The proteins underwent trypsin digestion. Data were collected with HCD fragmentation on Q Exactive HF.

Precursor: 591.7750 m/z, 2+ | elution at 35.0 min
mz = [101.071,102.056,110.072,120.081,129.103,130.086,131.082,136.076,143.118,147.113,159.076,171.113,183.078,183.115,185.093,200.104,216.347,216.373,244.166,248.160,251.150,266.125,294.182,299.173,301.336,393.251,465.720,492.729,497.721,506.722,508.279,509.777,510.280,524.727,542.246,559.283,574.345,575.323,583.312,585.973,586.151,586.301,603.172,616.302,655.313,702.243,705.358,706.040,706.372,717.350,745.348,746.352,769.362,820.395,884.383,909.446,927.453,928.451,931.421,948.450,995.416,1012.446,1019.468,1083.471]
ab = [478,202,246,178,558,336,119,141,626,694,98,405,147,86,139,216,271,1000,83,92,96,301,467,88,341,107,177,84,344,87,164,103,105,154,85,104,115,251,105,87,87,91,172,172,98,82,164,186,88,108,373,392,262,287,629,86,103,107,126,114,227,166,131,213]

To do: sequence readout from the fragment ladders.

Precursor (2+) at m/z 591.7750: neutral mass 1181.535 Da.

Beginning at water plus a proton (19.018), read the y ions from the C-terminus:
y1 147.113: +128.095 = K
y2 294.182: +147.069 = F
y3 393.251: +99.069 = V
y4 508.279: +115.028 = D
y5 655.313: +147.034 = M(+15.99)
y6 769.362: +114.049 = N
y7 884.383: +115.021 = D
y8 1012.446: +128.063 = Q
y9 1083.471: +71.025 = A
Last y ion to MH+: 99.07 = V

Series: b; read from: N-terminus; start: a proton (1.007):
b2 171.113: +170.106 = possibly A + V, or G + L/I
b3 299.173: +128.060 = Q

The matching peptide is VAQDNM[Oxidation]DVFK; 1181.539 Da is its calculated mass.

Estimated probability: 0.99
Ion assignments:
101.07 imm Q
120.08 imm F
129.10 y1-H2O
130.09 y1-NH3
143.12 a2
147.11 y1
171.11 b2
294.18 y2
299.17 b3
393.25 y3
497.72 y8-H2O 2+
506.72 y8 2+
508.28 y4
542.25 y9 2+
655.31 y5
705.36 y6-CH4SO
769.36 y6
884.38 y7
948.45 y8-CH4SO
995.42 y8-NH3
1012.45 y8
1083.47 y9